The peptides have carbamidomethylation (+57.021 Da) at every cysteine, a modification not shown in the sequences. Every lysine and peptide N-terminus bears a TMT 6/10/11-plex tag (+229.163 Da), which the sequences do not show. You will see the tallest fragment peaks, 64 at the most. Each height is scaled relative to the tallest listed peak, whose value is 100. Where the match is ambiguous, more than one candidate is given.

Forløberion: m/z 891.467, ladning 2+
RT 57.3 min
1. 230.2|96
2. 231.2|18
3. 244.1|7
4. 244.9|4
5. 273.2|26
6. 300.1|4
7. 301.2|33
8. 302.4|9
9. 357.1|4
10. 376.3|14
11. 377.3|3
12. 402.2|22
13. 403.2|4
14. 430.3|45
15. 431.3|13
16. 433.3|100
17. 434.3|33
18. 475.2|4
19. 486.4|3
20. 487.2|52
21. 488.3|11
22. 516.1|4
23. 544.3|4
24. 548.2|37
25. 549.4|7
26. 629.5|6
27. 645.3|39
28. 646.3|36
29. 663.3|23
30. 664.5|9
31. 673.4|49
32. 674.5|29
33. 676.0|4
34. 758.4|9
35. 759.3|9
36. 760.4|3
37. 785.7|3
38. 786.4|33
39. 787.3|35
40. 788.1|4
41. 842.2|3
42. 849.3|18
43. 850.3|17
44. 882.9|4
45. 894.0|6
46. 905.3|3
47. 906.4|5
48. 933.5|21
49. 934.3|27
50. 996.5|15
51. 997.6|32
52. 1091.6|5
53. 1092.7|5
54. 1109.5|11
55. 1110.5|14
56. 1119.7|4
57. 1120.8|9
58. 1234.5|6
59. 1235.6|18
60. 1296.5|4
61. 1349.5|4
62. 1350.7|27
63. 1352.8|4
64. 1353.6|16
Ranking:
#1 AEGWLFWDDGK - secure
Elemental formula: C79[13C]8H122N16[15N]2O22
Share of listed intensity explained: 57%
Backbone bonds with an ion: 10 of 10
From protein: Sucrase-isomaltase, intestinal (Mgam, A0A571BF69)
Location: 3509-3519
Taxon: Mus musculus
Residues whose order the peaks leave open: none
Peaks accounted for: y1 (376.3); y2 (433.3); y3 (548.2); y4 (663.3); y5 (849.3); y6 (996.5); y7 (1109.5); y9 (1352.8); b1 (301.2); b2 (430.3); b3 (487.2); b4 (673.4); b5 (786.4); b6 (933.5); b7 (1119.7); b8 (1234.5); b9 (1349.5); a1 (273.2); a2 (402.2); a5 (758.4); y4-H2O or a4 (645.3); y1 M+1 (377.3); b2 M+1 (431.3); y2 M+1 (434.3); b3 M+1 (488.3); y3 M+1 (549.4); y4 M+1 (664.5)

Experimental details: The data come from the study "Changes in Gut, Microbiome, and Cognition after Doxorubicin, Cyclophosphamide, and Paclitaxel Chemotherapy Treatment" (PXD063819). Sample origin: Mus musculus. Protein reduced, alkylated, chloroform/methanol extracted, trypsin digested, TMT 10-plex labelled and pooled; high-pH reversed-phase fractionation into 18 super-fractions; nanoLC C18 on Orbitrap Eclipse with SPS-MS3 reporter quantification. Enzymatic digestion was performed using trypsin. Spectra were acquired on Orbitrap Eclipse. Low-resolution MS/MS; allow 0.5 m/z on fragment masses.